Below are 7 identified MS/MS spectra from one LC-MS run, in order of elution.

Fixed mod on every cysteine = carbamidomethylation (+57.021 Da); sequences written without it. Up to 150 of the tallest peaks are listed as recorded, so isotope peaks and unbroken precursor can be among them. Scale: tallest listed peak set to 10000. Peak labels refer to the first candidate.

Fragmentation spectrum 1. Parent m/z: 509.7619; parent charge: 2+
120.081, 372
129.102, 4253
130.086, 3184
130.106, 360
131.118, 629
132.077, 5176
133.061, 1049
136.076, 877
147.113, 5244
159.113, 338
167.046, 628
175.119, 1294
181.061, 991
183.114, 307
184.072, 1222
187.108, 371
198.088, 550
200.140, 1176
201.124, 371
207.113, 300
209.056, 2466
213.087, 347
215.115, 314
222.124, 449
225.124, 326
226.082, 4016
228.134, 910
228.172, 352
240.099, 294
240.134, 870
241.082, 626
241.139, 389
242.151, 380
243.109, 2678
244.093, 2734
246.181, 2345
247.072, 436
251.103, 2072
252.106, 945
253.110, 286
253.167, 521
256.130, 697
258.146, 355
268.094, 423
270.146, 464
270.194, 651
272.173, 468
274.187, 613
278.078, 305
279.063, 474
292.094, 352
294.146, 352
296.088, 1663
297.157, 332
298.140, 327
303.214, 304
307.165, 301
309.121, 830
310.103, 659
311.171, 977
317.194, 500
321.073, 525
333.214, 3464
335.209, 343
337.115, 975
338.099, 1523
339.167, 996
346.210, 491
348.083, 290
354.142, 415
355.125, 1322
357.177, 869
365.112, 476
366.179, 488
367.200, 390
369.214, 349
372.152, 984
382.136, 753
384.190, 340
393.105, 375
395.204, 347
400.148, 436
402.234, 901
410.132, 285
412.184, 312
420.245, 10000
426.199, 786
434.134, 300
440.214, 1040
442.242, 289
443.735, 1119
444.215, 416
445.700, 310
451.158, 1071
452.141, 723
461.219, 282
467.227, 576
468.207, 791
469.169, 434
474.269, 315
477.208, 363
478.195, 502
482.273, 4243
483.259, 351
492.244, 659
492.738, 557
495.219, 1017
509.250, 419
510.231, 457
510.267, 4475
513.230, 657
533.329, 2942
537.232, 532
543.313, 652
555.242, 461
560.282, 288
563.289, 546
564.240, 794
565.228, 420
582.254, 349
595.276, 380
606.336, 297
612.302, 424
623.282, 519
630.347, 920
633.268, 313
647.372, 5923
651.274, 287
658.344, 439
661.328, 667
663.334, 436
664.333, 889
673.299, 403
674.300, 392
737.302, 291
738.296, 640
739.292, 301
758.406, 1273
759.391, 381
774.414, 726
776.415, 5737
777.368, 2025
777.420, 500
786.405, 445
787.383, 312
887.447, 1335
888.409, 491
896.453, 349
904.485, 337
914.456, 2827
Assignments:
| m/z | ion |
|---|---|
| 420.245 | y4 |
| 647.372 | y6 |
| 776.415 | y7 |
| 147.113 | y1 |
| 129.102 | y1-H2O |
| 226.082 | b2-NH3 |
| 333.214 | y3 |
| 130.086 | y1-NH3 |
| 533.329 | y5 |
| 244.093 | int EN |
| 243.109 | b2 |
| 246.181 | y2 |
| 887.447 | y8-NH3 |
| 355.125 | b3-NH3 |
| 758.406 | y7-H2O |
| 200.140 | int NI-CO |
| 443.735 | y8-H2O²⁺ |
| 339.167 | int ENI-H2O |
| 372.152 | b3 |
| 630.347 | y6-NH3 |
| 228.134 | int NI |
| 402.234 | y4-H2O |
| 357.177 | int ENI |
| 777.420 | y7 iso1 |
| 469.169 | b4-NH3 |
| 354.142 | b3-H2O |
| 759.391 | y7-NH3 |
| 201.124 | int IS |
| 187.108 | int SV |
| 130.106 | y1-H2O iso1 |
| 228.172 | y2-H2O |
| 582.254 | b5-NH3 |
| 159.113 | int SV-CO |
| 215.115 | a2 |
| 183.114 | int IS-H2O |
Best hit: NQENISSVK, probability 85%; else NQQ(+0.98)NISSVK, probability 5%
Order not fixed by the main ion series: N1-Q2

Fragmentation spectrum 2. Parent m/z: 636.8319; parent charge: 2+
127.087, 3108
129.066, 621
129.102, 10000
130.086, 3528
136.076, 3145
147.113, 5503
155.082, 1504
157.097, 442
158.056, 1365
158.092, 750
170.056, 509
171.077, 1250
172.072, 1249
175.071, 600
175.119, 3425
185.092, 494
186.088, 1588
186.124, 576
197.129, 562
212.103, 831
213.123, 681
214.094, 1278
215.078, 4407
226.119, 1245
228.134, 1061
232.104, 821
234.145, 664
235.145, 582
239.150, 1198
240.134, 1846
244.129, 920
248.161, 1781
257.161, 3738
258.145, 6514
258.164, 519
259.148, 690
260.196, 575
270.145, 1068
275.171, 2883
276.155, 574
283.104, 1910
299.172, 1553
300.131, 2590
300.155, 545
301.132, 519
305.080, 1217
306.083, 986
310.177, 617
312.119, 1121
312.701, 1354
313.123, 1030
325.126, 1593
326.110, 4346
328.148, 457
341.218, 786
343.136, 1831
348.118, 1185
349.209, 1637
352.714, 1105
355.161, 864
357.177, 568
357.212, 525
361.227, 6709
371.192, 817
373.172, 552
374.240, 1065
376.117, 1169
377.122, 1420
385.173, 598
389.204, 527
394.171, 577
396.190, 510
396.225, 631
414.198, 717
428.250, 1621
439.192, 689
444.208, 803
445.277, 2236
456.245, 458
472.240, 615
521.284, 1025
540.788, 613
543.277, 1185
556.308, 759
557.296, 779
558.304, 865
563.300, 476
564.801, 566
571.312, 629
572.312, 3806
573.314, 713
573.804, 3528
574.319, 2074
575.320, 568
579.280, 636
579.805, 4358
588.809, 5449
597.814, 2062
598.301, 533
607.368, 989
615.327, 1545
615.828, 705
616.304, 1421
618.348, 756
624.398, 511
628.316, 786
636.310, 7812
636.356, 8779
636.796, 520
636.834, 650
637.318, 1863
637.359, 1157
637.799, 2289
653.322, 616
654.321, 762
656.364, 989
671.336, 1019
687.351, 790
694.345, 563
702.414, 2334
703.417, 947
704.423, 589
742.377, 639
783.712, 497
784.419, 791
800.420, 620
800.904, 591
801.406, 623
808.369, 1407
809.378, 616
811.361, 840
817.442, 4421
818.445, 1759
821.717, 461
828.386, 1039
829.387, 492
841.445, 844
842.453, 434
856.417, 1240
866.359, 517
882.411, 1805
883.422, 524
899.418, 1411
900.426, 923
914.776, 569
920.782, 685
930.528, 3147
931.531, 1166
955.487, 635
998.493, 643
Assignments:
| m/z | ion |
|---|---|
| 129.102 | y1-H2O |
| 258.145 | y2-NH3 |
| 147.113 | y1 |
| 817.442 | y7 |
| 215.078 | b2 |
| 326.110 | b3-NH3 |
| 257.161 | y2-H2O |
| 130.086 | y1-NH3 |
| 930.528 | y8 |
| 275.171 | y2 |
| 702.414 | y6 |
| 445.277 | y4 |
| 574.319 | y5 |
| 343.136 | b3 |
| 818.445 | y7 iso1 |
| 428.250 | y4-NH3 |
| 325.126 | b3-H2O |
| 299.172 | int GQI |
| 899.418 | b8 |
| 158.056 | b1 |
| 931.531 | y8 iso1 |
| 374.240 | y3 |
| 828.386 | b7 |
| 521.284 | y9-NH3²⁺ |
| 703.417 | y6 iso1 |
| 900.426 | b8 iso1 |
| 558.304 | y10²⁺ |
| 355.161 | int DKE-H2O |
| 811.361 | b7-NH3 |
| 444.208 | int DKEA |
| 628.316 | precursor-NH3²⁺ |
| 557.296 | y5-NH3 |
| 556.308 | y5-H2O |
| 414.198 | int GQID |
| 259.148 | y2-NH3 iso1 |
| 439.192 | b4-NH3 |
| 636.834 | precursor²⁺ |
| 998.493 | b9 |
| 800.420 | y7-NH3 |
| 704.423 | y6 iso2 |
| 575.320 | y5 iso1 |
| 357.177 | int QID |
| 373.172 | int DKE |
| 300.155 | int EAV |
| 357.212 | y3-NH3 |
| 258.164 | y2-H2O iso1 |
| 829.387 | b7 iso1 |
Best hit: (+43.01)-NGQIDKEAVQK, probability 99%
Organism: Homo sapiens
Order not fixed by the main ion series: none

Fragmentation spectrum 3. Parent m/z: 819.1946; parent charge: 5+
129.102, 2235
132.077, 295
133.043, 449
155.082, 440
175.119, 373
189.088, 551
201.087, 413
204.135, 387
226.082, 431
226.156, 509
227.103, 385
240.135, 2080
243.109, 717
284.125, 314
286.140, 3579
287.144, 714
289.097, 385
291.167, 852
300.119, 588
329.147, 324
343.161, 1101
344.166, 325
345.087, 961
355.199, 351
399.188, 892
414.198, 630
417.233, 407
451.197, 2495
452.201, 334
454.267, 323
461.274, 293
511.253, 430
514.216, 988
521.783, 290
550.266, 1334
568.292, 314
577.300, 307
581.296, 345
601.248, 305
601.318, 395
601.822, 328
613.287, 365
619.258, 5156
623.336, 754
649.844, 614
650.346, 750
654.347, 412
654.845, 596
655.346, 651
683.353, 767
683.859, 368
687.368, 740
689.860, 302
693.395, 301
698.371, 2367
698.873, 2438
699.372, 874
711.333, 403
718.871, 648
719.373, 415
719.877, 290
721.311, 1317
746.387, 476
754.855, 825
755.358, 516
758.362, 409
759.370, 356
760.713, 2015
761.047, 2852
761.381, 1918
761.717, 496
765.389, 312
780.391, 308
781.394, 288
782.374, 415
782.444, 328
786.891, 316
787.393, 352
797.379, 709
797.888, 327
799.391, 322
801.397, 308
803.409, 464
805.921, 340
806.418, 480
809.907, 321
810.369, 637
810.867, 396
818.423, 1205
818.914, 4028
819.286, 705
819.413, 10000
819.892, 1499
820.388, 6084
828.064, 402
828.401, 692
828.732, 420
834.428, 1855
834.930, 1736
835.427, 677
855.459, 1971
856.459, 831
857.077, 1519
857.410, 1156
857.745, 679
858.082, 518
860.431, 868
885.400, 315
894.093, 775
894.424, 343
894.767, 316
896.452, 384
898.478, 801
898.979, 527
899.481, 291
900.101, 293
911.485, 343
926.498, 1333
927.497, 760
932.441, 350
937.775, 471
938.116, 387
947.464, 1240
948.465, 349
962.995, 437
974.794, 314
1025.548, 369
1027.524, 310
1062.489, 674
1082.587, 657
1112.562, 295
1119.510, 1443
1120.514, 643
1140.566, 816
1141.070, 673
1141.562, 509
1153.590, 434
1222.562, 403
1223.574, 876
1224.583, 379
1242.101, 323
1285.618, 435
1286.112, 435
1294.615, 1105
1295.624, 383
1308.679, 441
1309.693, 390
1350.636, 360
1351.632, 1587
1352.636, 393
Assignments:
| m/z | ion |
|---|---|
| 761.047 | y21³⁺ iso1 |
| 698.873 | y13²⁺ iso1 |
| 698.371 | y13²⁺ |
| 240.135 | b2-H2O |
| 760.713 | y21³⁺ |
| 761.381 | y21³⁺ iso2 |
| 834.428 | y16²⁺ |
| 834.930 | y16²⁺ iso1 |
| 857.077 | y24³⁺ |
| 857.410 | y24³⁺ iso1 |
| 699.372 | y13²⁺ iso2 |
| 1140.566 | y21²⁺ |
| 898.478 | y17²⁺ |
| 650.346 | y12²⁺ iso1 |
| 797.379 | b14-NH3²⁺ |
| 857.745 | y24³⁺ iso2 |
| 835.427 | y16²⁺ iso2 |
| 1141.070 | y21²⁺ iso1 |
| 414.198 | int VAEN |
| 649.844 | y12²⁺ |
| 300.119 | int SDP |
| 898.979 | y17²⁺ iso1 |
| 858.082 | y24³⁺ iso3 |
| 1141.562 | y21²⁺ iso2 |
| 761.717 | y21³⁺ iso3 |
| 806.418 | y15²⁺ iso1 |
| 937.775 | y26³⁺ |
| 962.995 | y18²⁺ |
| 1153.590 | b10 |
| 654.347 | int PKEVAE |
| 417.233 | y7²⁺ |
| 601.318 | y11²⁺ |
| 938.116 | y26³⁺ iso1 |
| 175.119 | y1 |
| 613.287 | int PEEEK |
| 355.199 | b3 |
| 911.485 | b8 |
| 805.921 | y15²⁺ |
| 601.822 | y11²⁺ iso1 |
| 782.444 | b7 |
| 454.267 | int PKEV |
| 568.292 | b10-H2O²⁺ |
| 1027.524 | y19²⁺ |
| 577.300 | b10²⁺ |
| 689.860 | y13-NH3²⁺ |
| 693.395 | b6-H2O |
| 899.481 | y17²⁺ iso2 |
Best hit: EKPKEVAENQQNQSSDPEEEKGSQPPPAAESQSSLRR, probability 90%
Organism: Homo sapiens
Order not fixed by the main ion series: E1-P3, K4-A7, N9-Q10, N12-Q13, S14-D16, P17-E18, S23-Q24, P27-E30, S31-R36

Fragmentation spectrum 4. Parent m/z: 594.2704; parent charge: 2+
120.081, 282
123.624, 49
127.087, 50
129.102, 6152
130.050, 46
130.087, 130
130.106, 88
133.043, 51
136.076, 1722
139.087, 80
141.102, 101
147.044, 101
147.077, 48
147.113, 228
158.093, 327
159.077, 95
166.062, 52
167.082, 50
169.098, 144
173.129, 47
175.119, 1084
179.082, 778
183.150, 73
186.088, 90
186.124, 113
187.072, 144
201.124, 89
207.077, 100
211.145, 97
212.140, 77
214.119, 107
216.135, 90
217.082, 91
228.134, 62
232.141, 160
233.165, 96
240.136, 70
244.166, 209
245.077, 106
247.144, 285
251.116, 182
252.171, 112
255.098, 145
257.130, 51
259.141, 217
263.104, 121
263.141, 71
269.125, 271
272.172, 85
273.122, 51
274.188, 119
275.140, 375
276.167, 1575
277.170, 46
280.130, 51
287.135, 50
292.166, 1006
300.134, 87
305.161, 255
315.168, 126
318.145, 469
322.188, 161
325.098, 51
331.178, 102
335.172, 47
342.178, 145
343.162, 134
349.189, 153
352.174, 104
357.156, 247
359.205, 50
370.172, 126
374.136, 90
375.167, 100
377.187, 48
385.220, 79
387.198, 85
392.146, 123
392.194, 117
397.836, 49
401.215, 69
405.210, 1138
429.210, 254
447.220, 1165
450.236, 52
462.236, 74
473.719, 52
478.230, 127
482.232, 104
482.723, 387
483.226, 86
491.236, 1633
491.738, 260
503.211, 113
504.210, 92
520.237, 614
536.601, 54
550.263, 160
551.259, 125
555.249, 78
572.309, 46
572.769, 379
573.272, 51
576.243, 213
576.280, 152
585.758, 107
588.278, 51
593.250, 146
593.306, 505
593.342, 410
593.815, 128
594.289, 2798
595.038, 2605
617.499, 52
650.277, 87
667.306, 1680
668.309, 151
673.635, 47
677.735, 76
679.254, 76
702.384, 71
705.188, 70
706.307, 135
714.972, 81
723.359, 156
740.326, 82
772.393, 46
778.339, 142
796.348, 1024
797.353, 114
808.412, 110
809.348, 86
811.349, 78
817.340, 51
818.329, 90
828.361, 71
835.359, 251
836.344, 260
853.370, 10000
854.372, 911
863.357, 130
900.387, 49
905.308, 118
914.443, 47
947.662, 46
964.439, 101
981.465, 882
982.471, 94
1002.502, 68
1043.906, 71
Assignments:
| m/z | ion |
|---|---|
| 853.370 | y7 |
| 136.076 | imm Y |
| 667.306 | y5 |
| 491.236 | y8²⁺ |
| 276.167 | y2 |
| 405.210 | y3 |
| 175.119 | y1 |
| 796.348 | y6 |
| 854.372 | y7 iso1 |
| 981.465 | y8 |
| 179.082 | a1 |
| 520.237 | y4 |
| 318.145 | b2-NH3 |
| 482.723 | y8-NH3²⁺ |
| 158.093 | y1-NH3 |
| 120.081 | imm F |
| 836.344 | y7-NH3 |
| 491.738 | y8²⁺ iso1 |
| 835.359 | y7-H2O |
| 259.141 | y2-NH3 |
| 668.309 | y5 iso1 |
| 187.072 | int GE |
| 778.339 | y6-H2O |
| 315.168 | int KGE |
| 392.146 | int EFD |
| 263.104 | int FD |
| 392.194 | b3 |
| 797.353 | y6 iso1 |
| 186.124 | int KG |
| 503.211 | y4-NH3 |
| 585.758 | precursor-NH3²⁺ |
| 245.077 | int DE |
| 482.232 | y8-H2O²⁺ |
| 964.439 | y8-NH3 |
| 375.167 | b3-NH3 |
| 207.077 | b1 |
| 159.077 | int GE-CO |
| 982.471 | y8 iso1 |
| 217.082 | int DE-CO |
| 374.136 | int EFD-H2O |
| 650.277 | y5-NH3 |
| 483.226 | y8-NH3²⁺ iso1 |
| 387.198 | y3-H2O |
| 462.236 | int KGEF |
| 335.172 | b2 |
| 277.170 | y2 iso1 |
Best hit: (+43.01)-YKGEFDETR, probability 99%
Organism: Homo sapiens
Order not fixed by the main ion series: none

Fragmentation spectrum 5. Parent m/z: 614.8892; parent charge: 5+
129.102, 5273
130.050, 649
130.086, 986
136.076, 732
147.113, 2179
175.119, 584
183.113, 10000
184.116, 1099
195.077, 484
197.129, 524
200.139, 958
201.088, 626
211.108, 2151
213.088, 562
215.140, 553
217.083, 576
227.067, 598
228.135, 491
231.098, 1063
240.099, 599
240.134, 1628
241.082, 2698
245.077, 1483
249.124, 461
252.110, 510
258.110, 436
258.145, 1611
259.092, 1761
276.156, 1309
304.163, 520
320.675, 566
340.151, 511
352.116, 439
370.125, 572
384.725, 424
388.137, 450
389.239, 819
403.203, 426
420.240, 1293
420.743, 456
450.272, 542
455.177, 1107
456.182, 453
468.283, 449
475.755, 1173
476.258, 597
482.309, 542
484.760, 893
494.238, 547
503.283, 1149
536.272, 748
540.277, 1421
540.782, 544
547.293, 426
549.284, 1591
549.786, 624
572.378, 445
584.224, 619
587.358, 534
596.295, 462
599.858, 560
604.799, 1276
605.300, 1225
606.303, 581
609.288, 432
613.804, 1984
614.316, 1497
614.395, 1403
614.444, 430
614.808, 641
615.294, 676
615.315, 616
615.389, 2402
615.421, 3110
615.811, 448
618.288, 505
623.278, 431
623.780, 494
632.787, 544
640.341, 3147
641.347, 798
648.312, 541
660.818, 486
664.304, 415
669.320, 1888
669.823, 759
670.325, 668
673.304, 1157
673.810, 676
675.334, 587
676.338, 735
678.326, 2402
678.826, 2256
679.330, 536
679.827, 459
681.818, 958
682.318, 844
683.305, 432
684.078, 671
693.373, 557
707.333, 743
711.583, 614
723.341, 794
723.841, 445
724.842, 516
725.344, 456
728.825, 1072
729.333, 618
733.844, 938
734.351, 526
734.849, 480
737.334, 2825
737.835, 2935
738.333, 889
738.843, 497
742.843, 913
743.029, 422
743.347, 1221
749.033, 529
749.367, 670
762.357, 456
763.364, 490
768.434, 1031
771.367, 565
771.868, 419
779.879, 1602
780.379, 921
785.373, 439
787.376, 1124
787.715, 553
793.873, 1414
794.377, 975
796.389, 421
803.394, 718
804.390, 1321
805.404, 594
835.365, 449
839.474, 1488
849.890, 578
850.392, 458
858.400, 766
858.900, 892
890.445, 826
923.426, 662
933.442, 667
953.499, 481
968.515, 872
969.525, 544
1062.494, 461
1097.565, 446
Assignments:
| m/z | ion |
|---|---|
| 183.113 | a2 |
| 129.102 | y1-H2O |
| 640.341 | y5 |
| 737.835 | b12²⁺ iso1 |
| 737.334 | b12²⁺ |
| 241.082 | int EE-H2O |
| 678.326 | y11²⁺ |
| 678.826 | y11²⁺ iso1 |
| 147.113 | y1 |
| 211.108 | b2 |
| 669.320 | y11-H2O²⁺ |
| 259.092 | int EE |
| 258.145 | y2-H2O |
| 549.284 | y9²⁺ |
| 839.474 | y7 |
| 245.077 | int ED |
| 540.277 | y9-H2O²⁺ |
| 793.873 | b13²⁺ |
| 276.156 | y2 |
| 420.240 | y7²⁺ |
| 604.799 | y10-H2O²⁺ |
| 605.300 | y10-H2O²⁺ iso1 |
| 743.347 | y12²⁺ iso1 |
| 475.755 | y8-H2O²⁺ |
| 673.304 | b11²⁺ |
| 503.283 | y4 |
| 455.177 | b4 |
| 184.116 | a2 iso1 |
| 728.825 | b12-NH3²⁺ |
| 231.098 | int EE-CO |
| 768.434 | y6 |
| 130.086 | y1-NH3 |
| 794.377 | b13²⁺ iso1 |
| 200.139 | int AK |
| 733.844 | y12-H2O²⁺ |
| 742.843 | y12²⁺ |
| 484.760 | y8²⁺ |
| 858.900 | b14²⁺ iso1 |
| 738.333 | b12²⁺ iso2 |
| 968.515 | y8 |
| 389.239 | y3 |
| 641.347 | y5 iso1 |
| 858.400 | b14²⁺ |
| 669.823 | y11-H2O²⁺ iso1 |
| 673.810 | b11²⁺ iso1 |
| 749.367 | y18³⁺ iso1 |
| 670.325 | y11-H2O²⁺ iso2 |
| 201.088 | int EA |
| 549.786 | y9²⁺ iso1 |
| 584.224 | b5 |
| 729.333 | b12-NH3²⁺ iso1 |
| 240.099 | int EQ-H2O |
| 227.067 | int ED-H2O |
| 476.258 | y8-H2O²⁺ iso1 |
| 849.890 | b14-NH3²⁺ |
| 217.083 | int ED-CO |
| 370.125 | int EEE-H2O |
| 320.675 | y5²⁺ |
| 494.238 | int HNLE |
| 540.782 | y9-H2O²⁺ iso1 |
| 969.525 | y8 iso1 |
| 679.330 | y11²⁺ iso2 |
| 749.033 | y18³⁺ |
| 734.351 | y12-H2O²⁺ iso1 |
| 340.151 | b3 |
| 252.110 | int HN |
| 228.135 | int NL |
| 734.849 | y12-H2O²⁺ iso2 |
| 679.827 | y11²⁺ iso3 |
| 850.392 | b14-NH3²⁺ iso1 |
| 420.743 | y7²⁺ iso1 |
| 456.182 | b4 iso1 |
| 388.137 | int EEE |
| 1097.565 | y9 |
| 258.110 | int EQ |
| 384.725 | y6²⁺ |
| 664.304 | b11-H2O²⁺ |
Best hit: (-17.03)-QVEDEKNSFREQLEEEEEAKHNLEK, probability 99%
Organism: Homo sapiens
Order not fixed by the main ion series: Q1-V2, K6-N7, S8-E11

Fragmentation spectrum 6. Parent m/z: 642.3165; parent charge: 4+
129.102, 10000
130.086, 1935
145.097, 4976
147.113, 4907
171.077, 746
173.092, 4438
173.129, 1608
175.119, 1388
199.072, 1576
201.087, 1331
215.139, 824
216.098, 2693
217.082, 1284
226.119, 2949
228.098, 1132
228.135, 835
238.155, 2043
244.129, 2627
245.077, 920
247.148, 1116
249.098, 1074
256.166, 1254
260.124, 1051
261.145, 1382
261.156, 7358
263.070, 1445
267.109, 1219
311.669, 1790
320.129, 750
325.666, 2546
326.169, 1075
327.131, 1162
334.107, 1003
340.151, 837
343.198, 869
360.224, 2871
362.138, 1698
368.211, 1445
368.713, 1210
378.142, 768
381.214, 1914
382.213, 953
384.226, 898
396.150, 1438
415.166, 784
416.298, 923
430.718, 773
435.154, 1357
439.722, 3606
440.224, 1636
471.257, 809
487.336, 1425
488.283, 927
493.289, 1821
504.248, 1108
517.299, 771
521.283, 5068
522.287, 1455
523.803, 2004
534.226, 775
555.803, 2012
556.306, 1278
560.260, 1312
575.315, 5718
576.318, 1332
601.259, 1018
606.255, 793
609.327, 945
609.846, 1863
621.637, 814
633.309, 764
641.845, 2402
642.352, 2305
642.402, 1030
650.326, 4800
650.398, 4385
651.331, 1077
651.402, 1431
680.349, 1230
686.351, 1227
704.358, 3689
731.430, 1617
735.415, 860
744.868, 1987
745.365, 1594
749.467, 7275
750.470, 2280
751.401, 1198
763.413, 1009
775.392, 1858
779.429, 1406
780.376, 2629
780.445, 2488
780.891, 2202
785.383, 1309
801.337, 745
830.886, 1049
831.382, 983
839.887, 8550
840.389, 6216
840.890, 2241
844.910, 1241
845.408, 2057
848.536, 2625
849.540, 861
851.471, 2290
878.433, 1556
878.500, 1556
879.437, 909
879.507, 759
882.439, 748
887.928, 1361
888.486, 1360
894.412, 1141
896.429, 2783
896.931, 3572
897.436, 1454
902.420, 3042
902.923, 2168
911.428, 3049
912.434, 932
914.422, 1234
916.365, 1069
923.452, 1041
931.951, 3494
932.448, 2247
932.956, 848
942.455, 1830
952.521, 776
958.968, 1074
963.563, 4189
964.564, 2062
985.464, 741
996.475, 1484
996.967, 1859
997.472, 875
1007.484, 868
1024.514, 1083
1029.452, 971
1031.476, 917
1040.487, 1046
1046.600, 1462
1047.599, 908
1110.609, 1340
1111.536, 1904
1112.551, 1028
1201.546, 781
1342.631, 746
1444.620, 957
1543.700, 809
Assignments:
| m/z | ion |
|---|---|
| 129.102 | y1-H2O |
| 839.887 | b14²⁺ |
| 261.156 | y2 |
| 840.389 | b14²⁺ iso1 |
| 575.315 | y5 |
| 147.113 | y1 |
| 704.358 | y6 |
| 439.722 | b7²⁺ |
| 896.931 | b15²⁺ iso1 |
| 931.951 | b16²⁺ |
| 360.224 | y3 |
| 896.429 | b15²⁺ |
| 244.129 | y2-NH3 |
| 932.448 | b16²⁺ iso1 |
| 840.890 | b14²⁺ iso2 |
| 845.408 | y15²⁺ iso1 |
| 744.868 | y13²⁺ |
| 130.086 | y1-NH3 |
| 775.392 | y7 |
| 440.224 | b7²⁺ iso1 |
| 745.365 | y13²⁺ iso1 |
| 878.433 | b7 |
| 996.475 | b17²⁺ |
| 897.436 | b15²⁺ iso2 |
| 888.486 | y8 |
| 576.318 | y5 iso1 |
| 560.260 | b14³⁺ |
| 844.910 | y15²⁺ |
| 680.349 | y12²⁺ |
| 686.351 | y6-H2O |
| 504.248 | b8²⁺ |
| 830.886 | b14-H2O²⁺ |
| 831.382 | b14-H2O²⁺ iso1 |
| 488.283 | y4 |
| 1031.476 | b18-NH3²⁺ |
| 879.437 | b7 iso1 |
| 343.198 | y3-NH3 |
| 1007.484 | b8 |
| 932.956 | b16²⁺ iso2 |
| 621.637 | b16³⁺ |
| 471.257 | y4-NH3 |
| 430.718 | b7-H2O²⁺ |
Best hit: (+42.01)-KAQHELEEAEERADIAESQVNK, probability 99%
Organism: Homo sapiens
Order not fixed by the main ion series: K1-E7, E11-D14

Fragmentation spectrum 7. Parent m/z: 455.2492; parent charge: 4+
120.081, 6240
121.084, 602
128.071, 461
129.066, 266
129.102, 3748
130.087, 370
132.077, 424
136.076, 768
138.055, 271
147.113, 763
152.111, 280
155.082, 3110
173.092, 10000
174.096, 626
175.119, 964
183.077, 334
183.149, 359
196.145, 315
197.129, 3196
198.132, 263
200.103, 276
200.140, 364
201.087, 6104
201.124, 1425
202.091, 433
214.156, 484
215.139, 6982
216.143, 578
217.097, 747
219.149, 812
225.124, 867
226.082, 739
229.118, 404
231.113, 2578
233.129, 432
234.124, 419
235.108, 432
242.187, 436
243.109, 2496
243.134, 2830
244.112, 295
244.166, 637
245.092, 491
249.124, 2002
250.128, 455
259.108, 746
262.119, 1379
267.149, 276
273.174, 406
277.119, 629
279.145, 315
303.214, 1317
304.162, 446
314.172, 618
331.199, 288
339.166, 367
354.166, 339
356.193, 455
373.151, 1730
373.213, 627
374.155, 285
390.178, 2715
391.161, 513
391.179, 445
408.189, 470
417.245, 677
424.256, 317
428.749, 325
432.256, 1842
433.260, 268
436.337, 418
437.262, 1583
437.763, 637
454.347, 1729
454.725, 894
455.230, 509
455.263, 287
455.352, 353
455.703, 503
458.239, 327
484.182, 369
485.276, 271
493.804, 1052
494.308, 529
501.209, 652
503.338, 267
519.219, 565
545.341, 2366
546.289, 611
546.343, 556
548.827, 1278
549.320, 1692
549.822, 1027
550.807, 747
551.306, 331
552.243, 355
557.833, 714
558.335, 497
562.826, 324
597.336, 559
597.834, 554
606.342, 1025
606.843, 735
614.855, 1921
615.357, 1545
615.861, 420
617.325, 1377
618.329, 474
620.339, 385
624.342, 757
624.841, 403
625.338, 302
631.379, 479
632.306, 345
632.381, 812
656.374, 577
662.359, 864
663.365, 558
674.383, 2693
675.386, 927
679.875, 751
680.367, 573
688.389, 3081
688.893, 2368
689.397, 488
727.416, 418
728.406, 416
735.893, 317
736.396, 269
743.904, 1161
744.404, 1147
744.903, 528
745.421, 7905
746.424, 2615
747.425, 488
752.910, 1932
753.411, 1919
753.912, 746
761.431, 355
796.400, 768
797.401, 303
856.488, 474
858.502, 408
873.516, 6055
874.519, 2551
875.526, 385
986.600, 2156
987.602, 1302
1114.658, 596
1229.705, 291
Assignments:
| m/z | ion |
|---|---|
| 173.092 | a2 |
| 745.421 | y6 |
| 215.139 | int Q(+0.98)L-CO |
| 120.081 | imm F |
| 201.087 | b2 |
| 873.516 | y7 |
| 129.102 | y1-H2O |
| 688.389 | y11²⁺ |
| 243.134 | int Q(+0.98)L |
| 390.178 | int FNQ |
| 674.383 | y5 |
| 746.424 | y6 iso1 |
| 874.519 | y7 iso1 |
| 243.109 | int NQ |
| 688.893 | y11²⁺ iso1 |
| 545.341 | y4 |
| 986.600 | y8 |
| 249.124 | int EF-CO |
| 752.910 | y12²⁺ |
| 614.855 | y10²⁺ |
| 753.411 | y12²⁺ iso1 |
| 432.256 | y3 |
| 373.151 | int EFN-H2O |
| 549.320 | y9-NH3²⁺ |
| 437.262 | y7²⁺ |
| 615.357 | y10²⁺ iso1 |
| 262.119 | int FN |
| 303.214 | y2 |
| 987.602 | y8 iso1 |
| 548.827 | y9-H2O²⁺ |
| 743.904 | y12-H2O²⁺ |
| 744.404 | y12-H2O²⁺ iso1 |
| 493.804 | y8²⁺ |
| 549.822 | y9-NH3²⁺ iso1 |
| 606.342 | y10-NH3²⁺ |
| 675.386 | y5 iso1 |
| 147.113 | y1 |
| 679.875 | y11-NH3²⁺ |
| 753.912 | y12²⁺ iso2 |
| 259.108 | int EF-H2O |
| 606.843 | y10-NH3²⁺ iso1 |
| 557.833 | y9²⁺ |
| 437.763 | y7²⁺ iso1 |
| 277.119 | int EF |
| 373.213 | y6²⁺ |
| 174.096 | a2 iso1 |
| 314.172 | b3 |
| 121.084 | imm F iso1 |
| 1114.658 | y9 |
| 216.143 | int Q(+0.98)L-CO iso1 |
| 656.374 | y5-H2O |
| 519.219 | int EFNQ |
| 546.343 | y4 iso1 |
| 494.308 | y8²⁺ iso1 |
| 744.903 | y12-H2O²⁺ iso2 |
| 391.161 | int EFN |
| 558.335 | y9²⁺ iso1 |
| 747.425 | y6 iso2 |
| 689.397 | y11²⁺ iso2 |
| 856.488 | y7-NH3 |
| 250.128 | int EF-CO iso1 |
| 356.193 | int NQI |
| 391.179 | int FNQ iso1 |
| 242.187 | int IK |
| 202.091 | b2 iso1 |
| 615.861 | y10²⁺ iso2 |
| 234.124 | int FN-CO |
| 727.416 | y6-H2O |
| 273.174 | y4²⁺ |
| 875.526 | y7 iso2 |
| 130.087 | y1-NH3 |
| 200.140 | int KA |
| 183.077 | b2-H2O |
| 428.749 | y7-NH3²⁺ |
| 244.112 | int NQ iso1 |
| 374.155 | int EFN-H2O iso1 |
| 152.111 | y2²⁺ |
| 433.260 | y3 iso1 |
Best hit: AQ(+0.98)LEFNQIKAEIERK, probability 99%
Order not fixed by the main ion series: A1-Q2

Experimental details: Species: Homo sapiens. Sample conditions: clinical group: histologically normal; time: fetal; material: heart; extract: basic reversed-phase peptide fractionation; method: basic reversed-phase fractionation, LTQ Orbitrap Elite; fraction: 15. Digestion enzyme: trypsin. Method used for fragmentation: HCD.